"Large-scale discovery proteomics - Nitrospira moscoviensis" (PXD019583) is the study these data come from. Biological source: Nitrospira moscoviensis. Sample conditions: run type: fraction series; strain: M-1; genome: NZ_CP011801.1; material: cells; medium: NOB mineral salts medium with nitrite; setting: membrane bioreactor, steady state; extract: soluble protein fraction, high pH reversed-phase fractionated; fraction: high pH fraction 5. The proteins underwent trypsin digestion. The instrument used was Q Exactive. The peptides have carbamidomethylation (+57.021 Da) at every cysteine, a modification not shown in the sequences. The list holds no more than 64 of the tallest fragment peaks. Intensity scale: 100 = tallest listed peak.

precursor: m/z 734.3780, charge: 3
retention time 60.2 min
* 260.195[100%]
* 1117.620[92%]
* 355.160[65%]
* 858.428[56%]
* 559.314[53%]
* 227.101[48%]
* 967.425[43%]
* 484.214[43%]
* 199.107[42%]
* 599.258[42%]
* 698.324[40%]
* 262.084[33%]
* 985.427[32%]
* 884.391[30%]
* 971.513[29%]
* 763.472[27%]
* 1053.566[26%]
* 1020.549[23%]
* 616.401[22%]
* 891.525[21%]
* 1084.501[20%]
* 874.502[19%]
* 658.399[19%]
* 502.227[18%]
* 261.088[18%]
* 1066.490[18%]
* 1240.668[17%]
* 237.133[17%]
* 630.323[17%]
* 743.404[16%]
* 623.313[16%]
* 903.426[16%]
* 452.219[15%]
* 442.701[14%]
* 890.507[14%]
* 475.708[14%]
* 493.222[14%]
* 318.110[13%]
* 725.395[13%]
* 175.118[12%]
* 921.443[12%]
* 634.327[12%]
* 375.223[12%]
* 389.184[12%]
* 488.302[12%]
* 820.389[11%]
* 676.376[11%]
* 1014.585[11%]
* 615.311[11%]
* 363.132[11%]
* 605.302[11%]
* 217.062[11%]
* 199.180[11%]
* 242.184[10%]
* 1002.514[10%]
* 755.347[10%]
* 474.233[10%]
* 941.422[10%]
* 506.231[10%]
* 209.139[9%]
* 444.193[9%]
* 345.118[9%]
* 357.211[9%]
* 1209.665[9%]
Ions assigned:
260.195,y2 +LK
375.223,y3 +D
488.302,y4 +L
616.401,y5 +K
763.472,y6 +F
891.525,y7 +Q
1117.620,y9 +PE
559.314,y9++
262.084,b2 +M[Oxidation]N
363.132,b3 +T
599.258,b5 +VH
698.324,b6 +V
755.347,b7 +G
884.391,b8 +E
442.701,b8++
985.427,b9 +T
493.222,b9++
1084.501,b10 +V
242.184,y2-H2O
357.211,y3-H2O
874.502,y7-NH3
743.404,y13-H2O++
345.118,b3-H2O
444.193,b4-H2O
634.327,b6-CH4SO
820.389,b8-CH4SO
921.443,b9-CH4SO
967.425,b9-H2O
484.214,b9-H2O++
1066.490,b10-H2O
199.107,int. PE-CO
209.139,int. VH-CO
227.101,int. PE
237.133,int. VH
355.160,int. PEQ
452.219,int. NTVH
502.227,int. PEQF
630.323,int. PEQFK
Candidate: M[Oxidation]NTVHVGETVPEQFKLDLK 99%
PTMs: oxidation on M1
Error: -3.5 ppm
Cleavages seen: 14 of 18
Protein match: Bacterioferritin (bfrB, A0A0K2G8K8)
Order taken from the database: M1-N2, V4-H5, P11-E12, L18-K19